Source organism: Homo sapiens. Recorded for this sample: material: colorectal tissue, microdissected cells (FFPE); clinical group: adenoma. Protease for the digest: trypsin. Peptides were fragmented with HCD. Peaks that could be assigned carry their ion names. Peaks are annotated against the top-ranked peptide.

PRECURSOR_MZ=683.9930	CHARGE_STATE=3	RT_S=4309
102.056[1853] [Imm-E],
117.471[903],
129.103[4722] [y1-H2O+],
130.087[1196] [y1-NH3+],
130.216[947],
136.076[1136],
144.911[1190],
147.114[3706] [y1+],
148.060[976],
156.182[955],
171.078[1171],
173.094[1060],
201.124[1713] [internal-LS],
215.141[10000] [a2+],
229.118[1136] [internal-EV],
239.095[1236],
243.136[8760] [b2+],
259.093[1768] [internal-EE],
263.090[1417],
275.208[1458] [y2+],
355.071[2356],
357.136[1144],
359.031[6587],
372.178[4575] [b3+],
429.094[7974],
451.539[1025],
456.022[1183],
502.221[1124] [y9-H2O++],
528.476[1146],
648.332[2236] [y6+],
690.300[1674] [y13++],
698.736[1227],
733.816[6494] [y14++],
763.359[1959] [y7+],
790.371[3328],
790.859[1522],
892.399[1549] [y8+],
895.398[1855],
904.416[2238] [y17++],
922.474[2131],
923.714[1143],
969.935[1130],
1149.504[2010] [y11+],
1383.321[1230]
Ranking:
#1 LEEVLSTEGAEEN(deam)GNSDKK	0.99
PTMs: deamidation on N13
Elemental formula: C83H136N22O38
Precursor mass error: +9.1 ppm
Share of listed intensity explained: 57%
Stretches of unproven order: L1-E2, V4-L5, T7-E8, G9-E11, G14-D17